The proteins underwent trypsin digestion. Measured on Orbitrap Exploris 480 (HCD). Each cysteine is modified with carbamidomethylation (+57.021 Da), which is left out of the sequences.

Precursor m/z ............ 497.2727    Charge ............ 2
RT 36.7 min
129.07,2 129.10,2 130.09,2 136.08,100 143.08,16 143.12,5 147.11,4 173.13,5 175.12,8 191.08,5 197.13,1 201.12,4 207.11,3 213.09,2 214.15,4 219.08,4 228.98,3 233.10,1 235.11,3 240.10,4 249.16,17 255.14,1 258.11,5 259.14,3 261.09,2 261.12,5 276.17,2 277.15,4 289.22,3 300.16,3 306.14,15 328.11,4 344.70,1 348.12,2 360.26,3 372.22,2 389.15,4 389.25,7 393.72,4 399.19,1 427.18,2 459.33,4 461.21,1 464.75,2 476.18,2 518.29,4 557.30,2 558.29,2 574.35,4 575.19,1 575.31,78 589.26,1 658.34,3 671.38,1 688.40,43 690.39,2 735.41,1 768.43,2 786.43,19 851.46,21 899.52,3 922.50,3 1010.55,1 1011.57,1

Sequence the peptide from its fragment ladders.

Precursor: m/z 497.2727; charge: 2+; neutral mass: 992.531 Da.

Stepping through the y ions from the C-terminus, beginning from water plus a proton (19.018):
y1 175.12: +156.10 = R
y2 276.17: +101.05 = T
y3 389.25: +113.08 = L/I
y4 518.29: +129.04 = E
y5 575.31: +57.02 = G
y6 688.40: +113.09 = L/I
y7 851.46: +163.06 = Y
y8 922.50: +71.04 = A
Step from the final y ion to the whole peptide (MH+): 71.04 = A

b series | from N-terminus | start H+ (1.007):
b2 143.08: +142.07 = a mass that would fit A + A
b3 306.14: +163.06 = Y

The peptide AAYLGELTR is the match, with a theoretical mass of 992.529 Da. These steps cannot tell L from I.

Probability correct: 99%
Identified fragments: imm. Y = 136.08, y5 = 575.31, y6 = 688.40, y7 = 851.46, internal YL-CO = 249.16, b2 = 143.08, b3 = 306.14, y1 = 175.12, y3 = 389.25, y4 = 518.29, internal YL = 277.15, y2-NH3 = 259.14, internal AY-CO = 207.11, y8 = 922.50, internal AY = 235.11, internal LGE = 300.16, y2 = 276.17, y5-NH3 = 558.29, y3-NH3 = 372.22, y5-H2O = 557.30, y6-NH3 = 671.38, y6 2+ = 344.70